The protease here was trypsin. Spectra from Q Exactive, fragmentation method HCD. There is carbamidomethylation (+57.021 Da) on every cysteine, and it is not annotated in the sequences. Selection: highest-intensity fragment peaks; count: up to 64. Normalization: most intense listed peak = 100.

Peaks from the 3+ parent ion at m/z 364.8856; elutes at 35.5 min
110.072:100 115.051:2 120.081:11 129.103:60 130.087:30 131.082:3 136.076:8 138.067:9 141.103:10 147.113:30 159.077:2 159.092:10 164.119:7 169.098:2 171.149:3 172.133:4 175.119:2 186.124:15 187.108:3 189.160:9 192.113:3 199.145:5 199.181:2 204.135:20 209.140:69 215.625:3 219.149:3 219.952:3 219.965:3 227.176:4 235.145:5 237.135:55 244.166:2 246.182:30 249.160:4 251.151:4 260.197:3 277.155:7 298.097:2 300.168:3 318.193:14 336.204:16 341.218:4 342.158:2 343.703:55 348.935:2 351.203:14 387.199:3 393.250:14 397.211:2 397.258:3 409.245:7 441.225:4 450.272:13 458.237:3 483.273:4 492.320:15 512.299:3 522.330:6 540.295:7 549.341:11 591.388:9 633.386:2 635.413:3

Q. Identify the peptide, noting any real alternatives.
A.
#1 GK[+114.0429]SAILYVK, 0.99

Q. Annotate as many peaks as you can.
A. 129.10 = y1-18; 130.09 = y1-17; 136.08 = imm Y; 147.11 = y1; 246.18 = y2; 277.16 = b5-18^2; 300.17 = b2; 387.20 = b3; 409.25 = y3; 458.24 = b4; 522.33 = y4; 635.41 = y5

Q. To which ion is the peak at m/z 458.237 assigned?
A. mz=458.237; ion=b4; description=the first 4 residues (GKSA), charge 1+